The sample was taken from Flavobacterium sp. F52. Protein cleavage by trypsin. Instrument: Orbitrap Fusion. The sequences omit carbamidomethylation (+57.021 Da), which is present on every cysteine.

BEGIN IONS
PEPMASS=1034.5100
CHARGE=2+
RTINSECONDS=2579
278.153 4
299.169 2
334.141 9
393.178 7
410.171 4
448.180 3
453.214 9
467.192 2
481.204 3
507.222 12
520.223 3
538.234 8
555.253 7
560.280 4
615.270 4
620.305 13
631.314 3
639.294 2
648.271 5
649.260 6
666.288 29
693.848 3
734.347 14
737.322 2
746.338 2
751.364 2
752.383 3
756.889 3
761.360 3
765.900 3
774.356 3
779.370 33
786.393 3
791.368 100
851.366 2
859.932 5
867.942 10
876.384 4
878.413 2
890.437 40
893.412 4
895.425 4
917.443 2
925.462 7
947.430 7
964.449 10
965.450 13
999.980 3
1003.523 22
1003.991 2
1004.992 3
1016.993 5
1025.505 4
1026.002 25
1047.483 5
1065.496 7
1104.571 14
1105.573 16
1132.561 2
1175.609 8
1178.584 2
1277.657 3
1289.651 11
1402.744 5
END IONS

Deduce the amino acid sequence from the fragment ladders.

Precursor: m/z 1034.5100; charge: 2+; neutral mass: 2067.005 Da.

y ladder as read from the C-terminus, with water plus a proton (19.018) as the base:
y2 278.153: +259.135 = a gap that fits K + M (order open)
y3 393.178: +115.025 = D
y4 507.222: +114.044 = N
y5 620.305: +113.083 = L/I
y6 734.347: +114.042 = N
y7 791.368: +57.021 = G
y8 890.437: +99.069 = V
y9 1003.523: +113.086 = L/I
y10 1104.571: +101.048 = T
y11 1175.609: +71.038 = A
y12 1289.651: +114.042 = N
y13 1402.744: +113.093 = L/I
Whole peptide (MH+) minus the last y ion: 665.27 = unidentified residues

The b ladder begins at 1.007 (a proton) and is read from the N-terminus:
b ion 334.141: +333.134 = a gap that fits F + W, or M(+15.99) + W (order open)
b ion 481.204: +147.063 = F
b ion 538.234: +57.030 = G
b ion 666.288: +128.054 = Q
b ion 779.370: +113.082 = L/I
b ion 893.412: +114.042 = N
b ion 964.449: +71.037 = A
b ion 1065.496: +101.047 = T
b ion 1178.584: +113.088 = L/I
b ion 1277.657: +99.073 = V

Putting the steps together: {333.134}FGQLNATLVGNLND{259.135}. This is not a full sequence. Any L could be I.

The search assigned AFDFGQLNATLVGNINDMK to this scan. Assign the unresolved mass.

333.134 Da is AFD, whose residues add up to 333.132.
259.135 Da is MK, whose residues add up to 259.135.
The peptide's calculated mass is 2067.010 Da.

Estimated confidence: 99%
Fragment annotation: 791.368: y7; 890.437: y8; 779.370: b7; 666.288: b6; 1026.002: precursor-NH3++; 1003.523: y9; 1105.573: y10 isotope; 1104.571: y10; 734.347: y6; 620.305: y5; 507.222: y4; 1289.651: y12; 867.942: y16++; 964.449: b9; 334.141: b3; 453.214: a4; 538.234: b5; 1175.609: y11; 925.462: y17++; 1065.496: b10; 947.430: b9-NH3; 393.178: y3; 649.260: b6-NH3; 648.271: b6-H2O; 1402.744: y13; 1047.483: b10-H2O; 1025.505: precursor-H2O++; 278.153: y2; 876.384: b8-NH3; 893.412: b8; 410.171: int. FDF; 520.223: b5-H2O; 1277.657: b12; 761.360: b7-H2O; 765.900: y14++; 756.889: y14-H2O++; 448.180: int. DFGQ; 481.204: b4; 1178.584: b11; 467.192: int. FDFG; 299.169: int. GQL